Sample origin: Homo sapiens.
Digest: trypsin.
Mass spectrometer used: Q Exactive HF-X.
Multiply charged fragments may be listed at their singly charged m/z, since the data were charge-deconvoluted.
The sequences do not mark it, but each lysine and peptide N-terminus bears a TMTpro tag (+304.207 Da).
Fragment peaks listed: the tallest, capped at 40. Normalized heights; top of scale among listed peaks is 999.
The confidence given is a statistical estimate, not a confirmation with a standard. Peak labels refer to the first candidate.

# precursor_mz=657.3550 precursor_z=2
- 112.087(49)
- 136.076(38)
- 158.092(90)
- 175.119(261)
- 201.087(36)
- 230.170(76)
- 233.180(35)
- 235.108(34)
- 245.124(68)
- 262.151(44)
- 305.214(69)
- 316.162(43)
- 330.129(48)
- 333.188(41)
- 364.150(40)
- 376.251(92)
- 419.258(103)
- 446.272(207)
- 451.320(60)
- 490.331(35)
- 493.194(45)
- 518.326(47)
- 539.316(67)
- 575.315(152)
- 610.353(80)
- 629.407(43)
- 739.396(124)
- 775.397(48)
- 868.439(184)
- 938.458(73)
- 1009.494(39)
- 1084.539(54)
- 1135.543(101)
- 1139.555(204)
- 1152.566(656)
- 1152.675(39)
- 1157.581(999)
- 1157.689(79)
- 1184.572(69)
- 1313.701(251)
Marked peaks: 175.119 [y1]; 1313.701 [prec]; 446.272 [y4]; 868.439 [b5]; 575.315 [y5]; 739.396 [b4]; 376.251 [b1]; 158.092 [y1-NH3]; 610.353 [b3]; 938.458 [y8]; 305.214 [intact tag]; 245.124 [y2-NH3]; 539.316 [b2]; 112.087 [imm. R-NH3]; 330.129 [int. AEE]; 775.397 [y7]; 493.194 [int. YAEE]; 262.151 [y2]; 316.162 [y3-NH3]; 333.188 [y3]; 364.150 [int. YAE]; 136.076 [imm. Y]
ID: AYAEELASR
P(correct): 99%
Competing matches: none
Mods: only the fixed ones; Molecular formula: C51[13C]7H93N13[15N]2O19; Monoisotopic mass: 1312.6948 Da; Precursor error: +0.5 ppm; Backbone bonds with an ion: 8 of 8; Measured neutral mass: 1312.695 Da; Stretches of unproven order: none